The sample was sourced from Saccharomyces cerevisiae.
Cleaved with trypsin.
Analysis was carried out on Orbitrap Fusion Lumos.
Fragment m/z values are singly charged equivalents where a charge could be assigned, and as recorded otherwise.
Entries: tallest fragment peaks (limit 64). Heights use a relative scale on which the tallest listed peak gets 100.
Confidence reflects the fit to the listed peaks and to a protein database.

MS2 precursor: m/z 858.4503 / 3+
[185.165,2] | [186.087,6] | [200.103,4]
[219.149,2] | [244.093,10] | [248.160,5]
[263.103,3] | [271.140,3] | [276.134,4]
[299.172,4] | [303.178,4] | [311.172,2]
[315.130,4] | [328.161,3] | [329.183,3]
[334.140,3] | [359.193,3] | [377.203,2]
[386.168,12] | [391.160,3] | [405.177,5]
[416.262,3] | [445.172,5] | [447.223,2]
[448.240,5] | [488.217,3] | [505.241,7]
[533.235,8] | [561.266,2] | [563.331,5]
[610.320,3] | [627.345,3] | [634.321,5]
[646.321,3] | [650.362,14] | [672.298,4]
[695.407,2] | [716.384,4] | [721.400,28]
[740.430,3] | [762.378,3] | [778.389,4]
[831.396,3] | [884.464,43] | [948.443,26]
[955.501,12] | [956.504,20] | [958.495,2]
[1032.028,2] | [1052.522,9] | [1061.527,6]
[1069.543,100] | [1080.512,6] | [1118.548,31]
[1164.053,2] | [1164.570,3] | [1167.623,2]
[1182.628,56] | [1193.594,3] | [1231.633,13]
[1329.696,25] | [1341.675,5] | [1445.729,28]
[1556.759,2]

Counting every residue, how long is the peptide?
A total of 23 residues.

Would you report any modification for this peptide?
The answer is no.

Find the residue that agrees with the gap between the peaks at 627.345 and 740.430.
Between the peaks lies a gap of 113.085, matching leucine or isoleucine (L/I), for which the residue mass is 113.084.

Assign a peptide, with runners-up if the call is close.
GQLTNLLFQAQQLGLGEQWAETK 99%

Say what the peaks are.
248.160 y(2)
377.203 y(3)
448.240 y(4)
634.321 y(5)
762.378 y(6)
948.443 y(8)
1061.527 y(9)
1118.548 y(10)
1231.633 y(11)
186.087 b(2)
299.172 b(3)
627.345 b(6)
740.430 b(7)
359.193 y(3)-H2O
1341.675 y(12)-H2O
610.320 b(6)-NH3
311.172 int. LTN-H2O
315.130 int. GEQ
328.161 int. QAQ
329.183 int. LTN
488.217 int. WAET

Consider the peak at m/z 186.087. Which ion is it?
m/z 186.087: b(2), the first 2 residues (GQ), charge 1+.

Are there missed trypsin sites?
Missed cleavages: none.